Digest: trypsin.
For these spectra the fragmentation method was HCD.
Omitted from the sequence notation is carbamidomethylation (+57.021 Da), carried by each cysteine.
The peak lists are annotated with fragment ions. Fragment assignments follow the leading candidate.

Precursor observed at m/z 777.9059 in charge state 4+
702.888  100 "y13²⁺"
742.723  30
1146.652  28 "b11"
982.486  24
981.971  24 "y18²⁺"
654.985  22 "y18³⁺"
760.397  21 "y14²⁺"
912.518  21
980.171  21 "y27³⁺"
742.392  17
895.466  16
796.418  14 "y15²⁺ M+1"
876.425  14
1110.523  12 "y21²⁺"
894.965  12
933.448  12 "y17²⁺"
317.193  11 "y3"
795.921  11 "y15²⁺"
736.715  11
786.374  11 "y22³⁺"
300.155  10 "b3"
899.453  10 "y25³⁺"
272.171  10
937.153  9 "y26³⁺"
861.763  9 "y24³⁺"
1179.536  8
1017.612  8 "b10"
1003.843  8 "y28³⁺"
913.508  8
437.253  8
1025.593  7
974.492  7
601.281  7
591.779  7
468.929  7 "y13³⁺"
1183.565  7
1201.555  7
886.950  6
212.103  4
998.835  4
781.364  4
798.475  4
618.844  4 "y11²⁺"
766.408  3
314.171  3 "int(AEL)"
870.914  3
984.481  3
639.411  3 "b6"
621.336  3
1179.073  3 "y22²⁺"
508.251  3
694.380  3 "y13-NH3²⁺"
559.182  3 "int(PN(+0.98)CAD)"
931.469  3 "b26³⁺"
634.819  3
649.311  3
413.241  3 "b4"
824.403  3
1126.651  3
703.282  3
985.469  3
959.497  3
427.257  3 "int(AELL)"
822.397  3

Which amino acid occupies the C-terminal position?
R (arginine).

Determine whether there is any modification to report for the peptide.
Yes, modified as follows: deamidation on N13.

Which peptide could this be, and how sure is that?
- VAELLLLHGAEPN(+0.98)CADPATLTRPVHDAAR: confident, 99%

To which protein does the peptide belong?
Cyclin-dependent kinase inhibitor 2A (CDKN2A, P42771), residues 59 to 87 (not unique: other genes encoding it, 1).

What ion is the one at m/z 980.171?
The signal at m/z 980.171 corresponds to y27³⁺, namely the last 27 residues (ELLLLHGAEPNCADPATLTRPVHDAAR), charge 3+.

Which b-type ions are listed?
b3, b4, b6, b10, b11 and b26.